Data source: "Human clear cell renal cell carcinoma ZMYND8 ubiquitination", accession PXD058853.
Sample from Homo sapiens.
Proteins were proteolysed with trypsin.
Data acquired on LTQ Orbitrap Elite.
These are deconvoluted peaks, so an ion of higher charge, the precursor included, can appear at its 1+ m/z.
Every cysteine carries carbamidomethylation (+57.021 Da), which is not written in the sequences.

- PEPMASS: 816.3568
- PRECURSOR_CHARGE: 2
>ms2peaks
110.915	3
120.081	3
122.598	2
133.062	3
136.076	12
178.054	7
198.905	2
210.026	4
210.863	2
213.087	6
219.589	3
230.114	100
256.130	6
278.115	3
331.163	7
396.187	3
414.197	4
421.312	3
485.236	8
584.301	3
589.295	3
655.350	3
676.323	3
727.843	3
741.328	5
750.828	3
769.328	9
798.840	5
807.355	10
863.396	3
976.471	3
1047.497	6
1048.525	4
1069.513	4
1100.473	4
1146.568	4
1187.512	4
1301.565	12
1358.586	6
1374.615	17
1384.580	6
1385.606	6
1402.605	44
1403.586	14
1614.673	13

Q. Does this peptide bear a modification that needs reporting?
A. No.

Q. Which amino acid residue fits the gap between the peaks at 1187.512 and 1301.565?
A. The match is asparagine (N): gap 114.053, residue mass 114.043.

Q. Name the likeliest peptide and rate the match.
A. GGYDGYRPSFSNTPN - firm

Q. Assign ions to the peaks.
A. imm(F) 120.08; y1 133.06; imm(Y) 136.08; y2-17 213.09; y2 230.11; b3 278.12; y3 331.16; b14-18^2 741.33; y13-17^2 750.83; b7 769.33; precursor-18^2 807.36; y8 863.40; b10 1100.47; b11 1187.51; b12 1301.57; a13 1374.62; b13-18 1384.58; b13 1402.61

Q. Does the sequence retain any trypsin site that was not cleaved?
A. No.

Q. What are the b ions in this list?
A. b3, b7, b10, b11, b12 and b13.